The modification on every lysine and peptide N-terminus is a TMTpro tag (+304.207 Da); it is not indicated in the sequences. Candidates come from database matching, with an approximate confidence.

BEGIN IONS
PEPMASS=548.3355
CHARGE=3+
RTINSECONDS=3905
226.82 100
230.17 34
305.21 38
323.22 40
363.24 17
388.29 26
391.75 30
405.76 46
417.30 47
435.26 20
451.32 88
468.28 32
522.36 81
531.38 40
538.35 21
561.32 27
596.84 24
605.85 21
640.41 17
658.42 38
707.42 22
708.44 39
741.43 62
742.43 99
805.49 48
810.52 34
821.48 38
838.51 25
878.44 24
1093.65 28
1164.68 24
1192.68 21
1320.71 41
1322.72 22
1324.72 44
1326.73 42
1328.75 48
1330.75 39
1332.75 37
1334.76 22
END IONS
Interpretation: RLTYPWAK
Probability: 0.99
PTMs: only the fixed ones | Elemental formula: C66[13C]14H125N15[15N]4O17 | Calculated mass: 1641.9852 Da | Error: -0.3 ppm | Backbone bonds with an ion: 4 of 7 | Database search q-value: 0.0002 | Organism: Bdellovibrio bacteriovorus | Precursor neutral mass: 1641.985 Da | Stretches of unproven order: R1-Y4
Peak annotations:
305.21 cleaved tag
451.32 y1
468.28 b5²⁺
522.36 y2
561.32 b6²⁺
596.84 b7²⁺
658.42 b3-NH3
708.44 y3
805.49 y4
810.52 a4
821.48 b4-NH3
838.51 b4
1164.68 a7
1192.68 b7

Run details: Organism(s): Bdellovibrio bacteriovorus HD100. Recorded for this sample: strain: HD100 and K-12 MG1655; material: cell pellet; genotype: wild type; medium: Ca/HEPES buffer. Protease used: trypsin. Instrument used: Orbitrap Fusion Lumos.